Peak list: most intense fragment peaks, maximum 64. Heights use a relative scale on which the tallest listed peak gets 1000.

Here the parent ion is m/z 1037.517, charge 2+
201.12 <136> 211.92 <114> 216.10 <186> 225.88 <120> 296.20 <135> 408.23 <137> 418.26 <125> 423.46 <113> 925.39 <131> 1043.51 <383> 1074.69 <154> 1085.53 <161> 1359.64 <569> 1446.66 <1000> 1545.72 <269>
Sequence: VTISQVSGC(cam)VSSK(cam)EFNFK
Confidence: 20%
Other possibilities: VTISQVSGC(cam)VSSKE(cam)FNFK - 15%
Positional isomers that this scan does not fully resolve.
Interpreted peaks for the first candidate:
- y12, 1446.66
- y11, 1359.64
- y8, 1043.51
- y13, 1545.72
- internal SQ, 216.10
- y3, 408.23
- b2, 201.12
- b3-H2O, 296.20

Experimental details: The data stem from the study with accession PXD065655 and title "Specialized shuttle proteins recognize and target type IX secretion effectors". organism=Flavobacterium johnsoniae. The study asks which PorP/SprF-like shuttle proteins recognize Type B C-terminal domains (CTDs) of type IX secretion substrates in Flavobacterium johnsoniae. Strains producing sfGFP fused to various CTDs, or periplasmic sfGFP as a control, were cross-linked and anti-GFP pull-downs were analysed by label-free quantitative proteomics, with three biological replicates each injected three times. Conditions of this sample: strain: CJ1827 (streptomycin-resistant derivative of ATCC 17061); material: cell lysate; medium: Casitone Yeast Extract (CYE); extract: anti-GFP co-immunoprecipitation after DSSO cross-linking. enzyme=trypsin. Instrument for these spectra: Q Exactive Plus. Peaks come from MaxQuant's processed lists, in which most multiply charged fragments are given as 1+.